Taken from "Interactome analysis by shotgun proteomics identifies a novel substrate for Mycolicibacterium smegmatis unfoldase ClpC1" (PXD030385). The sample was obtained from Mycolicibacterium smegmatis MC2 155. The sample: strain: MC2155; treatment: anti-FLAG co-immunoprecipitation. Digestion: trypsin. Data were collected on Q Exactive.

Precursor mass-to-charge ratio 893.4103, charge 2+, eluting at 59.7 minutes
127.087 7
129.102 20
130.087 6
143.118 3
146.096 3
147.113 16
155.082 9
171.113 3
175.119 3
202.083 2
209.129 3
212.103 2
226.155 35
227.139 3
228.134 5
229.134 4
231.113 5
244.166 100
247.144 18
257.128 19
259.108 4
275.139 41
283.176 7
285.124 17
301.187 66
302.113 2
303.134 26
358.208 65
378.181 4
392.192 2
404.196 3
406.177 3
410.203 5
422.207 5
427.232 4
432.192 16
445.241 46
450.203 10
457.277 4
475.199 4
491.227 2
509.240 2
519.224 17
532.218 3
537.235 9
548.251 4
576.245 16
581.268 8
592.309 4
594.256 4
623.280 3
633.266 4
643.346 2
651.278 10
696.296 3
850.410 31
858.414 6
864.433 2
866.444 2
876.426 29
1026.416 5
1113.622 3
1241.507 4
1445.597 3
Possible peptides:
#1 AVGLGFSQGGSEN(+0.98)NYER - likely
Ions assigned: y1+ (175.119); y4+ (581.268); y5+ (696.296); y9+ (1026.416); y11+ (1241.507); y13+ (1445.597); b2+ (171.113); b3+ (228.134); y3-NH3+ (450.203); a2+ (143.118)